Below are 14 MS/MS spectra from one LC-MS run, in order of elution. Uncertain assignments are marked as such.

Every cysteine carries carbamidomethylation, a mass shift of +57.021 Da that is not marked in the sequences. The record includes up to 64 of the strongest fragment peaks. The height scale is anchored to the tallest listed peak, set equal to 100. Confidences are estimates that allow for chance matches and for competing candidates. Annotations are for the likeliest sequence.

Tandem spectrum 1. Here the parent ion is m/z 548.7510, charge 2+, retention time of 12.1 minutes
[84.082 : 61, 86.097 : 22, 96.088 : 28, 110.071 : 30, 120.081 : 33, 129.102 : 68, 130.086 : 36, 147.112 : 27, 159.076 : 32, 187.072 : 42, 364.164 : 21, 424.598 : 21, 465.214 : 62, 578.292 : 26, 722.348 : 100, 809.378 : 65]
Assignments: 147.112 -> y1, 364.164 -> y3, 465.214 -> y4, 578.292 -> y5, 722.348 -> y7, 809.378 -> y8, 187.072 -> b2, 129.102 -> y1-H2O, 130.086 -> y1-NH3, 159.076 -> a2, 84.082 -> imm. K-NH3, 86.097 -> imm. L/I
Putative peptide: GETSGSITCGK
Confidence: 0.99
Explained intensity: 83%
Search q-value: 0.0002
Source protein: Complement factor H (CFH, P08603)
Residues: 486-496
Taxon: Homo sapiens
Order not shown by the fragments: G1-E2, G5-S6, C9-G10

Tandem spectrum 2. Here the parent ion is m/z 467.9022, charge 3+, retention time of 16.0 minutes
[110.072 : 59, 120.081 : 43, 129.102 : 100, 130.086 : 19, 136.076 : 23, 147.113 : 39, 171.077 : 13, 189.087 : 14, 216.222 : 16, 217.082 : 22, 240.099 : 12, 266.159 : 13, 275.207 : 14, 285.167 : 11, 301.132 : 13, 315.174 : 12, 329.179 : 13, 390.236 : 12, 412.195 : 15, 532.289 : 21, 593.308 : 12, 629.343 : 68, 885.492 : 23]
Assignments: 147.113 -> y1, 532.289 -> y4, 629.343 -> y5, 315.174 -> y5++, 885.492 -> y7, 593.308 -> y9++, 217.082 -> b2, 129.102 -> y1-H2O, 130.086 -> y1-NH3, 329.179 -> y3-NH3, 189.087 -> a2, 266.159 -> int(HK), 301.132 -> int(YH), 412.195 -> int(QPW), 110.072 -> imm. H, 136.076 -> imm. Y
Putative peptide: TDYHKQPWQAK
Confidence: 0.99
Explained intensity: 79%
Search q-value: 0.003
Source protein: Complement factor B (CFB, P00751)
Residues: 488-498
Taxon: Homo sapiens
Order not shown by the fragments: T1-D2, Y3-H4, K5-Q6, W8-A10

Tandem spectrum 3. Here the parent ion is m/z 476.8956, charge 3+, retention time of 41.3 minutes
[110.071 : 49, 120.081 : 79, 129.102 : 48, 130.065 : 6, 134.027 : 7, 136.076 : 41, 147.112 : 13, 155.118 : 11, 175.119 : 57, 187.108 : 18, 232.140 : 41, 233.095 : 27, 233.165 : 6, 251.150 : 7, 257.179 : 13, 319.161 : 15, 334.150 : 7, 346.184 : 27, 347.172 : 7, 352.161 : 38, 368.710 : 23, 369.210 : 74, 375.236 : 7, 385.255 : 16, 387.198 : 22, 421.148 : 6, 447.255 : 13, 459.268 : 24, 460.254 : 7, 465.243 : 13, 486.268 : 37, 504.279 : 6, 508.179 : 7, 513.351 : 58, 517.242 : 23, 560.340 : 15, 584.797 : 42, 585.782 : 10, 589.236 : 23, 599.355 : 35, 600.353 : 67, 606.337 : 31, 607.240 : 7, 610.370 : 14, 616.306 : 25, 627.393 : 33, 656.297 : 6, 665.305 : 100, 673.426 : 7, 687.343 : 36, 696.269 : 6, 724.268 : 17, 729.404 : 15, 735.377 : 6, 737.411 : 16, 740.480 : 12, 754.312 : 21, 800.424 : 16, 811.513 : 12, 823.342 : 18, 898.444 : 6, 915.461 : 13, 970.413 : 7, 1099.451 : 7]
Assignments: 175.119 -> y1, 232.140 -> y2, 346.184 -> y3, 459.268 -> y4, 606.337 -> y5, 735.377 -> y6, 898.444 -> y7, 665.305 -> y10++, 823.342 -> b6, 970.413 -> b7, 656.297 -> y10-H2O++, 120.081 -> imm. F, 136.076 -> imm. Y
Putative peptide: VCN[Deamidated]RYEFLNGR
Confidence: 0.90
Explained intensity: 30%
Source protein: Plasminogen (PLG, P00747)
Residues: 728-738
Taxon: Homo sapiens
Order not shown by the fragments: C2-R4

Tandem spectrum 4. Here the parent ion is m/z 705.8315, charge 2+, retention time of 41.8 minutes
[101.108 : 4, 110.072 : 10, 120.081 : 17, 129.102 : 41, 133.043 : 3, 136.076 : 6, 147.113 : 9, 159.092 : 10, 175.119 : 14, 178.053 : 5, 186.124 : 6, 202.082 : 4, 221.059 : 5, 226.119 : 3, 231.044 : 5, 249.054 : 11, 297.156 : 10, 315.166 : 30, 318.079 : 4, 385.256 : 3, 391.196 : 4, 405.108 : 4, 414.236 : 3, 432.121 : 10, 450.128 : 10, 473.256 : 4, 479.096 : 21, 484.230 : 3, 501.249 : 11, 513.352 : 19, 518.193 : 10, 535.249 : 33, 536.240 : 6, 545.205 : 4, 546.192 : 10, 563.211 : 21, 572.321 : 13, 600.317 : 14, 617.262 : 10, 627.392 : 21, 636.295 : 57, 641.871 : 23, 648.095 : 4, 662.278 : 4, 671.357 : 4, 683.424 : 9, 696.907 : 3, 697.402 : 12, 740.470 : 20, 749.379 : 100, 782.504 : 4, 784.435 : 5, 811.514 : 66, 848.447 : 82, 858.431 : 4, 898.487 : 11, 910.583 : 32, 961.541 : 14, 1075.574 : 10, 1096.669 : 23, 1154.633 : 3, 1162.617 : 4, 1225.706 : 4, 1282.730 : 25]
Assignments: no assignments
Putative peptide: no reliable match

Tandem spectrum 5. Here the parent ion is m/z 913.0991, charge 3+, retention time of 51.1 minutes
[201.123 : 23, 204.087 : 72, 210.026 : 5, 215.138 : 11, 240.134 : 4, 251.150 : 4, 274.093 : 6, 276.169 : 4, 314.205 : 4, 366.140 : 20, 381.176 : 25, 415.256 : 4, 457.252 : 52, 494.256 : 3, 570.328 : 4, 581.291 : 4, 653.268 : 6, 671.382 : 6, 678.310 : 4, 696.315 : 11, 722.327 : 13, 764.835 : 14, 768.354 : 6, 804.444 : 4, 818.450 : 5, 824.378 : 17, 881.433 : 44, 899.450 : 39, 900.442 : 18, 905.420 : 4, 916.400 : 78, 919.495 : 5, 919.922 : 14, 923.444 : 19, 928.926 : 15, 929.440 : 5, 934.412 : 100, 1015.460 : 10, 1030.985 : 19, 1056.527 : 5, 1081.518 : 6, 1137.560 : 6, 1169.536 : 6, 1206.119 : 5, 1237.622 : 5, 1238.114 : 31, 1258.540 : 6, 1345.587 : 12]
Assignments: 276.169 -> y2, 722.327 -> y6, 916.400 -> y8, 1015.460 -> y9, 1258.540 -> y11, 1345.587 -> y12, 919.922 -> y17++, 899.450 -> b8, 768.354 -> b7-H2O, 881.433 -> b8-H2O, 381.176 -> int(PPAD), 494.256 -> int(PPADL), 581.291 -> int(PPADLS)
Putative peptide: EGVQKEDIPPADLSDQVPD[Dehydrated]TESETR
Confidence: 0.35
Other possibilities: none of these (confidence 0.65)

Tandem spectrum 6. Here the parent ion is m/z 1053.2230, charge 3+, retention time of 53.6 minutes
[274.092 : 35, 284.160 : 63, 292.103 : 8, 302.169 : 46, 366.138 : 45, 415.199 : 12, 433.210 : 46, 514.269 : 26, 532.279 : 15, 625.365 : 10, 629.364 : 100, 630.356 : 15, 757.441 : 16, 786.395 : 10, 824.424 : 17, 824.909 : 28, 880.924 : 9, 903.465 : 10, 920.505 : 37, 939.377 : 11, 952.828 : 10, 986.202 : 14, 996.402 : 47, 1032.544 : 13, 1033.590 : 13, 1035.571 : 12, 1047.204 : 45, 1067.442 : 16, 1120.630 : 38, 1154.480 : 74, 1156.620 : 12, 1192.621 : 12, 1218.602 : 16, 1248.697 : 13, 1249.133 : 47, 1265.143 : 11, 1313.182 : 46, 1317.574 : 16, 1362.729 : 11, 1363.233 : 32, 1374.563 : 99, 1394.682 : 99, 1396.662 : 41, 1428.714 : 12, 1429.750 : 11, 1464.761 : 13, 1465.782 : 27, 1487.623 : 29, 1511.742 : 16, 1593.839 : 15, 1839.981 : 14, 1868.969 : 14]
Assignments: 629.364 -> y6, 920.505 -> y8, 1033.590 -> y9, 1120.630 -> y10, 1593.839 -> y14, 1839.981 -> y16, 1249.133 -> y22++, 1362.729 -> y24++, 302.169 -> b3, 433.210 -> b4, 532.279 -> b5, 903.465 -> b8, 1218.602 -> b11, 1464.761 -> b13, 1313.182 -> b23++, 284.160 -> b3-H2O, 415.199 -> b4-H2O, 514.269 -> b5-H2O, 1047.204 -> precursor-NH3+++, 1363.233 -> y24++ iso1
Putative peptide: TTVMVKNEDSLVFVQ[Deamidated]TDKSIYKPGQTVK with an M+1 precursor
Confidence: 0.90
Explained intensity: 45%
Source protein: Alpha-2-macroglobulin (A2M, P01023)
Residues: 118-145
Taxon: Homo sapiens
Order not shown by the fragments: T1-V3, N7-E8, D9-L11, Q15-K18, Y21-K22, G24-K28

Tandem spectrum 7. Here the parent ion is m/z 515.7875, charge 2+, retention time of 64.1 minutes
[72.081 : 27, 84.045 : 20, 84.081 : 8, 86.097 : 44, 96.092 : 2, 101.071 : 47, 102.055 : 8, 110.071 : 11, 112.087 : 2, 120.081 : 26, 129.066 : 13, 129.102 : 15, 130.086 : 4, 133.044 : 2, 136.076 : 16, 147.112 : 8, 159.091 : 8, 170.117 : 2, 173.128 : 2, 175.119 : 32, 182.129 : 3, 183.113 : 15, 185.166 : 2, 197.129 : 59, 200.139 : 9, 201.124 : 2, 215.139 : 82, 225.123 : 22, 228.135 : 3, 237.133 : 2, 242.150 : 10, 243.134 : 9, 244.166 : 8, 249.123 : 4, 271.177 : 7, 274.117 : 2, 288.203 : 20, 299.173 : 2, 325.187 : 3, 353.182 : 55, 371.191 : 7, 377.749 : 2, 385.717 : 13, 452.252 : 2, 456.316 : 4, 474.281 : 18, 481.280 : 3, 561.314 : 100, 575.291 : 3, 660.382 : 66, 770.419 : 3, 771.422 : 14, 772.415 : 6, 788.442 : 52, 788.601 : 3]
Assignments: 147.112 -> y1, 561.314 -> y5, 660.382 -> y6, 788.442 -> y7, 243.134 -> b2, 371.191 -> b3, 129.102 -> y1-H2O, 130.086 -> y1-NH3, 771.422 -> y7-NH3, 225.123 -> b2-H2O, 353.182 -> b3-H2O, 452.252 -> b4-H2O, 102.055 -> a1, 215.139 -> a2, 197.129 -> int(PV), 200.139 -> int(QV-CO), 228.135 -> int(QV), 242.150 -> int(LQ), 299.173 -> int(QVA), 72.081 -> imm. V, 84.045 -> imm. Q-NH3, 84.081 -> imm. K-NH3, 86.097 -> imm. L/I, 101.071 -> imm. Q
Putative peptide: Q[Deamidated]LQVAM[Oxidation]PVK
Confidence: 0.85
Other possibilities: none of these (confidence 0.15)
Explained intensity: 74%
Source protein: Interleukin-1 receptor accessory protein (IL1RAP, Q9NPH3)
Residues: 541-549
Taxon: Homo sapiens
Order not shown by the fragments: Q1-L2, A5-V8

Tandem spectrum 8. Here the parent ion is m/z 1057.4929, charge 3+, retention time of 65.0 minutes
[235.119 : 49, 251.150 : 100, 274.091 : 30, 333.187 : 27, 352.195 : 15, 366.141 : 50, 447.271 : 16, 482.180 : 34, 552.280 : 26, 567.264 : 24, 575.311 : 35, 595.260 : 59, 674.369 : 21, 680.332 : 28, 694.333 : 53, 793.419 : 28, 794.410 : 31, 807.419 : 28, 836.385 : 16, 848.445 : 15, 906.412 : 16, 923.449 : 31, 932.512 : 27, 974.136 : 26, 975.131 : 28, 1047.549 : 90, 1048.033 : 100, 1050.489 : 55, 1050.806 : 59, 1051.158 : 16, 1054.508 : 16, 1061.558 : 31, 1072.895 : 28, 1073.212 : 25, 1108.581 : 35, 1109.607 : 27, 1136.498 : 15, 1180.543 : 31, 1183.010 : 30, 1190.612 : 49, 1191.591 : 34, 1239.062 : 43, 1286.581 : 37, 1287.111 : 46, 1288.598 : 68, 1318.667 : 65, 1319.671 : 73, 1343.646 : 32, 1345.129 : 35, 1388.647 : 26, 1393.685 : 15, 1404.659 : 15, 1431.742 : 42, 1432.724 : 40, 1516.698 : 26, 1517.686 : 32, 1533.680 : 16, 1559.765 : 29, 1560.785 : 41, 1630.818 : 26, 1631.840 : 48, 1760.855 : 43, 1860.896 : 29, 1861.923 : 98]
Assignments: 906.412 -> y7, 1388.647 -> y11, 1516.698 -> y13, 1239.062 -> y22++, 1288.598 -> y23++, 1345.129 -> y24++, 975.131 -> y26+++, 482.180 -> b4, 595.260 -> b5, 694.333 -> b6, 807.419 -> b7, 1517.686 -> b14, 1404.659 -> y25-H2O++, 1050.489 -> b20-H2O++, 447.271 -> int(PHLV)
Putative peptide: CSPHLVLSALTSDNHGATYAFSGTHYWR + a sodium ion in place of a proton (+21.982 Da) (site open)
Confidence: 0.40
Other possibilities: none of these (confidence 0.60)

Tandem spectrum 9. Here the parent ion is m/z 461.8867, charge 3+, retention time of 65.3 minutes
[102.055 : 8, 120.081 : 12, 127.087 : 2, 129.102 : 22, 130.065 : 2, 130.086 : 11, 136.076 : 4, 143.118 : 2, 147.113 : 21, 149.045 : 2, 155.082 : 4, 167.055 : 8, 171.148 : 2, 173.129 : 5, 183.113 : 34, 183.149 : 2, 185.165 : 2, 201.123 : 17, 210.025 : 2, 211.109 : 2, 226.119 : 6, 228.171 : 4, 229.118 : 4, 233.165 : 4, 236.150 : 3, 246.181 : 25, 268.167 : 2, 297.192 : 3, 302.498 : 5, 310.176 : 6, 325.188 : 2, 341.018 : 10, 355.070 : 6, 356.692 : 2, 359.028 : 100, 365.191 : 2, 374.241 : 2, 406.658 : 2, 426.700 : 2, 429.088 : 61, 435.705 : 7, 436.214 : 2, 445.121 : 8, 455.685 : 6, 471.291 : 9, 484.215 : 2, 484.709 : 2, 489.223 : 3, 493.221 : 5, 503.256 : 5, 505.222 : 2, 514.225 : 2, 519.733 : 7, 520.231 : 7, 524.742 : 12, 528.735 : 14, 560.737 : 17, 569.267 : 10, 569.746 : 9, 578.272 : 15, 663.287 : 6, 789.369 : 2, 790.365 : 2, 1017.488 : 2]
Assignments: 147.113 -> y1, 246.181 -> y2, 435.705 -> y7++, 493.221 -> y8++, 528.735 -> y9++, 578.272 -> y10++, 229.118 -> b2, 129.102 -> y1-H2O, 130.086 -> y1-NH3, 228.171 -> y2-H2O, 426.700 -> y7-H2O++, 484.215 -> y8-H2O++, 484.709 -> y8-NH3++, 519.733 -> y9-H2O++, 569.267 -> y10-H2O++, 211.109 -> b2-H2O, 310.176 -> b3-H2O, 102.055 -> a1, 201.123 -> a2, 520.231 -> y9-H2O++ iso1
Putative peptide: EVVADSVWVDVK with a calcium ion in place of two protons (+37.947 Da) (unlocalised)
Confidence: 0.90

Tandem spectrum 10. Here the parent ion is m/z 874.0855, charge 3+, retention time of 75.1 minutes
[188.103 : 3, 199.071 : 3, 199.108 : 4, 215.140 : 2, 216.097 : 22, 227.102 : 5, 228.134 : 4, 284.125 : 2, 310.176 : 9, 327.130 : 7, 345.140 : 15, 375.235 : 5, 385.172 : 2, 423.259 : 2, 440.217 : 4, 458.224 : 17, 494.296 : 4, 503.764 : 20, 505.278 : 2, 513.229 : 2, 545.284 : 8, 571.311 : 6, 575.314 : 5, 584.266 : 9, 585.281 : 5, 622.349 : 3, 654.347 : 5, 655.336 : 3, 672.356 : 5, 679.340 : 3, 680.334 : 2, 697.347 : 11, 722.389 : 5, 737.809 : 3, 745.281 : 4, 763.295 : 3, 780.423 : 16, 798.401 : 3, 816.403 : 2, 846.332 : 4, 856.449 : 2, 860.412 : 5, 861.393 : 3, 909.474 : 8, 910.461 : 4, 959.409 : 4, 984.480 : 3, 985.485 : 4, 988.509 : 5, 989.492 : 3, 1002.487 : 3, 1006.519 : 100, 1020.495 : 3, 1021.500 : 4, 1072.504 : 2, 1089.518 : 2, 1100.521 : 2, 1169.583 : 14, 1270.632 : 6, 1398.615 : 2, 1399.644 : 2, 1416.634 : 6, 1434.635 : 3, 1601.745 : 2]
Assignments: no assignments
Putative peptide: no peptide assigned

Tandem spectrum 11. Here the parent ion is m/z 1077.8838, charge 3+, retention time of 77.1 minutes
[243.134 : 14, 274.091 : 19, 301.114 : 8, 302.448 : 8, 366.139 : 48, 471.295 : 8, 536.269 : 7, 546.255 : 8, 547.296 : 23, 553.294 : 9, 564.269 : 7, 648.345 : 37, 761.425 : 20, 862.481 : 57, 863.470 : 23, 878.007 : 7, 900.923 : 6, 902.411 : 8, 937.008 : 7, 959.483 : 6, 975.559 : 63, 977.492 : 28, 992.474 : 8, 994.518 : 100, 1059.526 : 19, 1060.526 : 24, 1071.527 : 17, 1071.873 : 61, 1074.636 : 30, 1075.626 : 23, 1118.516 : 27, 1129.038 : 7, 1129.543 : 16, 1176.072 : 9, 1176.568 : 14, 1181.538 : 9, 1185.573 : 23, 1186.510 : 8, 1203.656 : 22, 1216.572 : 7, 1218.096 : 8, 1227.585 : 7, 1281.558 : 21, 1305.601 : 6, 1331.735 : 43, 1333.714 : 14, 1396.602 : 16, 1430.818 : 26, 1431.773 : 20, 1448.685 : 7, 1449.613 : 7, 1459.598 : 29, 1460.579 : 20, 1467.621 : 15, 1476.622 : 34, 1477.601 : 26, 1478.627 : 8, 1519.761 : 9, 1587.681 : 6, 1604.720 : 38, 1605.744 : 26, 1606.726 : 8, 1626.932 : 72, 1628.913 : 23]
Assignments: 547.296 -> y4, 648.345 -> y5, 761.425 -> y6, 862.481 -> y7, 975.559 -> y8, 1074.636 -> y9, 1203.656 -> y10, 1331.735 -> y11, 1430.818 -> y12, 1626.932 -> y14, 878.007 -> y15++, 301.114 -> b3, 1476.622 -> b12, 1604.720 -> b13, 900.923 -> b15++, 1459.598 -> b12-NH3, 1587.681 -> b13-NH3, 1176.072 -> b20-H2O++, 1176.568 -> b20-NH3++, 1519.761 -> b26-H2O++, 1071.527 -> precursor-H2O+++, 1071.873 -> precursor-NH3+++
Putative peptide: QGDVECQRTECIKPVVQEVLTITPFQR with an M+1 precursor
Confidence: 0.90
Explained intensity: 47%
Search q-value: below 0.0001
Source protein: Complement component C6 (C6, P13671)
Residues: 694-720
Taxon: Homo sapiens
Order not shown by the fragments: Q1-D3, V4-I12, P14-V15, P24-R27

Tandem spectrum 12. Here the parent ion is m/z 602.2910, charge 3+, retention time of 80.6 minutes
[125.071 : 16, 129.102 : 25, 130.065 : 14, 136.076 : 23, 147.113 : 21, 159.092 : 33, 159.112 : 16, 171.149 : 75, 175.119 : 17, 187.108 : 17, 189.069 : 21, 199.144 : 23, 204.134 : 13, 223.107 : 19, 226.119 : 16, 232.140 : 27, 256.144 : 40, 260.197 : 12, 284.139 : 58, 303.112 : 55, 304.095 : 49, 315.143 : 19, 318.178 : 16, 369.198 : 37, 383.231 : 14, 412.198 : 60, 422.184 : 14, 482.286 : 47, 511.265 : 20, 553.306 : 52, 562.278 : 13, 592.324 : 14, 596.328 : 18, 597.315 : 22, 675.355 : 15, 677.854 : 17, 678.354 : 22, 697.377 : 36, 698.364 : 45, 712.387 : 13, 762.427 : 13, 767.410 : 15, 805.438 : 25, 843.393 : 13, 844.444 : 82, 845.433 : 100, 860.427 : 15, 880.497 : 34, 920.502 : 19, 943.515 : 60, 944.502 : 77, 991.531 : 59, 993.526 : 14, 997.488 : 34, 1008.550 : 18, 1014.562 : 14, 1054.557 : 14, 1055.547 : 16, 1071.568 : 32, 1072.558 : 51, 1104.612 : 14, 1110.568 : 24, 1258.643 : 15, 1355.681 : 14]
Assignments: 175.119 -> y1, 232.140 -> y2, 369.198 -> y3, 482.286 -> y4, 596.328 -> y5, 697.377 -> y6, 844.444 -> y7, 943.515 -> y8, 1072.558 -> y9, 1258.643 -> y10, 1355.681 -> y11, 678.354 -> y11++, 189.069 -> b2, 303.112 -> b3, 1054.557 -> y9-H2O, 1055.547 -> y9-NH3, 159.092 -> imm. W
Putative peptide: MGNFPWQ[Deamidated]VFTNIHGR
Confidence: 0.75
Other possibilities: MGN[Deamidated]FPWQVFTNIHGR (confidence 0.10); MGNFPWQVFTN[Deamidated]IHGR (confidence 0.10)
Same sequence; the site is what is uncertain.
Source protein: Complement C1r subcomponent (C1R, P00736)
Residues: 472-486
Taxon: Homo sapiens

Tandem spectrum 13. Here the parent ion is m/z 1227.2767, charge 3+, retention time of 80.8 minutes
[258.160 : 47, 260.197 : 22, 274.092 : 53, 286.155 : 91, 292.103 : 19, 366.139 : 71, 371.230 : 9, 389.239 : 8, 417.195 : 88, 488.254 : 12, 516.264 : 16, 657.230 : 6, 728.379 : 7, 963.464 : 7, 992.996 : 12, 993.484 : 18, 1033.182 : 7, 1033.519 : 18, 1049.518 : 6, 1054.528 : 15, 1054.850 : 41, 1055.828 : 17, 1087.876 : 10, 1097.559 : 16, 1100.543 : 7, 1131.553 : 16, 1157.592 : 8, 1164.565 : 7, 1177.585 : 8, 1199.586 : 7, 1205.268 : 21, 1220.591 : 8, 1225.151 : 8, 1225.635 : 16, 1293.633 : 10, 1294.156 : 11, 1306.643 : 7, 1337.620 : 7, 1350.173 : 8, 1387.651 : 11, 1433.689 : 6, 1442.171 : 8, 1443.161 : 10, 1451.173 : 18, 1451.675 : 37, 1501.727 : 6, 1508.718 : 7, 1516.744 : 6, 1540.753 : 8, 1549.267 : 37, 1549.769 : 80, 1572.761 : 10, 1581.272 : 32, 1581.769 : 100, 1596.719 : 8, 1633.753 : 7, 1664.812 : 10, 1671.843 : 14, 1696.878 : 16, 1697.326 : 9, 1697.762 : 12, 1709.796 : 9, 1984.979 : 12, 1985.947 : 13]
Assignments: 260.197 -> y2, 389.239 -> y3, 1306.643 -> y11, 1984.979 -> y16, 992.996 -> y16++, 1049.518 -> y17++, 1293.633 -> y21++, 1350.173 -> y22++, 1581.272 -> y26++, 286.155 -> b2, 417.195 -> b3, 516.264 -> b4, 371.230 -> y3-H2O, 1549.267 -> y26-CH4SO++, 1572.761 -> y26-NH3++, 1164.565 -> b10-CH4SO, 1177.585 -> b19-NH3++, 258.160 -> a2, 1220.591 -> precursor-NH3+++, 1549.769 -> y26-CH4SO++ iso1, 1581.769 -> y26++ iso1
Putative peptide: WVMVPM[Oxidation]MSLHHLTIPYFRDEELSCTVVELK with an M+3 precursor
Confidence: 0.45
Other possibilities: WVMVPMM[Oxidation]SLHHLTIPYFRDEELSCTVVELK with an M+3 precursor (confidence 0.40)
Same sequence; the site is what is uncertain.
Source protein: Alpha-1-antichymotrypsin (SERPINA3, P01011)
Residues: 238-267
Taxon: Homo sapiens

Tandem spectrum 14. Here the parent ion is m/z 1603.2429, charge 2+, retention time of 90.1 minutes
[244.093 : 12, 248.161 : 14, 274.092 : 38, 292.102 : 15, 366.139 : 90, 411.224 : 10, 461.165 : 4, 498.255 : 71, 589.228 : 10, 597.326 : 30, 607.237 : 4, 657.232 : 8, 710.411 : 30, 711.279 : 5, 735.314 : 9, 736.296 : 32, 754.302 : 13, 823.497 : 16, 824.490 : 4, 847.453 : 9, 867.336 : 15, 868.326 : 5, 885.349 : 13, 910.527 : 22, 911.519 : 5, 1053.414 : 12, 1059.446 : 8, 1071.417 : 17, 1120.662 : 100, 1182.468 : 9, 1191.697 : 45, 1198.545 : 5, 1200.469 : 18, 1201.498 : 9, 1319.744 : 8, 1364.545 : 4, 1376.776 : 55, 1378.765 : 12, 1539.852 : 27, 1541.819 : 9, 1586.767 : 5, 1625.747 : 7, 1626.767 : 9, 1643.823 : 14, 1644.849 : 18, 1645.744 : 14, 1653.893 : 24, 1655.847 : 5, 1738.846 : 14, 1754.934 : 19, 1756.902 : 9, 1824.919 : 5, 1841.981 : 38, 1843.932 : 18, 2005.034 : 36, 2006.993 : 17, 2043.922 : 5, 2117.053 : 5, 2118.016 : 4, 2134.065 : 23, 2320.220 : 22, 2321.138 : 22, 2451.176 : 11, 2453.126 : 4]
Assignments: 248.161 -> y2, 411.224 -> y3, 498.255 -> y4, 597.326 -> y5, 710.411 -> y6, 823.497 -> y7, 910.527 -> y8, 1120.662 -> y10, 1191.697 -> y11, 1319.744 -> y12, 1376.776 -> y13, 1539.852 -> y14, 1653.893 -> y15, 1754.934 -> y16, 1841.981 -> y17, 2005.034 -> y18, 2134.065 -> y19, 2451.176 -> y21, 607.237 -> b5, 754.302 -> b6, 885.349 -> b7, 1071.417 -> b8, 1200.469 -> b9, 1824.919 -> y17-NH3, 2117.053 -> y19-NH3, 461.165 -> b4-H2O, 589.228 -> b5-H2O, 736.296 -> b6-H2O, 867.336 -> b7-H2O, 868.326 -> b7-NH3, 1053.414 -> b8-H2O, 1182.468 -> b9-H2O, 244.093 -> int(N[Deamidated]Q)
Putative peptide: EYAN[Deamidated]QFMWEYSTNYGQAPLSLLVSYTK with an M+1 precursor
Confidence: 0.85
Other possibilities: EYANQ[Deamidated]FMWEYSTNYGQAPLSLLVSYTK with an M+1 precursor (confidence 0.05)
Explained intensity: 64%
Source protein: Vitamin D-binding protein (GC, P02774)
Residues: 154-180
Taxon: Homo sapiens
Order not shown by the fragments: E1-Q5, P18-L19, T26-K27

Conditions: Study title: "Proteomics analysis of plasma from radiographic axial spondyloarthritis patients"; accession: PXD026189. Derived from Homo sapiens. The sample: material: depleted plasma; time: baseline; treatment: none (pre-treatment); clinical group: axial spondyloarthritis, non-responder. Protein cleavage by trypsin. Acquisition was done on Q Exactive HF.